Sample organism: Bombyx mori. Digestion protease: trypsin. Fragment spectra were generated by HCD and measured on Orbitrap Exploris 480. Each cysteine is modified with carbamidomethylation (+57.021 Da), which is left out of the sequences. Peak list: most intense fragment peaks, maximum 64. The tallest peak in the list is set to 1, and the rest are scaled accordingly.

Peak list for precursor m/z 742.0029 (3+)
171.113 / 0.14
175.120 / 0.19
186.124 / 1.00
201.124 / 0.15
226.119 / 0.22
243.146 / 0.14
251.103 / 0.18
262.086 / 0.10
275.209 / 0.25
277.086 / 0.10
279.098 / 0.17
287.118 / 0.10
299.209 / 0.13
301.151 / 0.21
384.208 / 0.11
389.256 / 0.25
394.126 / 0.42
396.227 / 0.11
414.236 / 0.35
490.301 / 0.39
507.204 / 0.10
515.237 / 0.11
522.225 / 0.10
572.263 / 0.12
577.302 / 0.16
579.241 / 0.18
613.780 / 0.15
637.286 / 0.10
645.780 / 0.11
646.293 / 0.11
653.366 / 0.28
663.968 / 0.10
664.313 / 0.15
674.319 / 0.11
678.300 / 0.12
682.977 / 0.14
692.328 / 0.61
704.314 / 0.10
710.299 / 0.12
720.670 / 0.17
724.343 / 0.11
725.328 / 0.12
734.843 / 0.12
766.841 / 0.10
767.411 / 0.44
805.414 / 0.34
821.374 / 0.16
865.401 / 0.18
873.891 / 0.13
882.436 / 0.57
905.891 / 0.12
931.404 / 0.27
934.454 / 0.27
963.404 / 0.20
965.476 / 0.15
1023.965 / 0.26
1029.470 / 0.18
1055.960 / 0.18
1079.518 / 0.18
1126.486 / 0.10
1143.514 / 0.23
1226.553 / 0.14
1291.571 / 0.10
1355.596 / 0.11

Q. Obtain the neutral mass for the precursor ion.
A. First m/z − 1.00728, then × 3: 2222.987 Da.

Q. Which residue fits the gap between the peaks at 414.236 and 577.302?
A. The match is tyrosine (Y): gap 163.066, residue mass 163.063.

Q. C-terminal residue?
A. K (lysine).

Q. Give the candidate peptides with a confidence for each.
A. {"IGKDYDIEM(ox)NM(ox)DNYTNKK": "99%"}

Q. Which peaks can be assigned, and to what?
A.
ion	m/z
y2	275.209
y3	389.256
y4	490.301
y5	653.366
y6	767.411
y6++	384.208
y7	882.436
y8	1029.470
y8++	515.237
y9	1143.514
y9++	572.263
y10++	645.780
y11++	710.299
y12++	766.841
y14++	905.891
y15++	963.404
y17++	1055.960
y17+++	704.314
b2	171.113
b3	299.209
b4	414.236
b5	577.302
b6	692.328
b7	805.414
b8	934.454
y7-NH3	865.401
y8-CH4SO	965.476
y9-CH4SO	1079.518
y9-NH3	1126.486
y10-CH4SO	1226.553
y10-CH4SO++	613.780
y11-CH4SO	1355.596
y11-CH4SO++	678.300
y12-CH4SO++	734.843
y14-CH4SO++	873.891
y15-CH4SO++	931.404
y17-CH4SO++	1023.965
b4-H2O	396.227
b6-H2O	674.319
prec-CH4SO+++	720.670
int GK	186.124
int NK	243.146
int DY-CO	251.103
int M(ox)N	262.086
int EM(ox)	277.086
int DY	279.098
int GKD	301.151
int DYD	394.126
int KDYD	522.225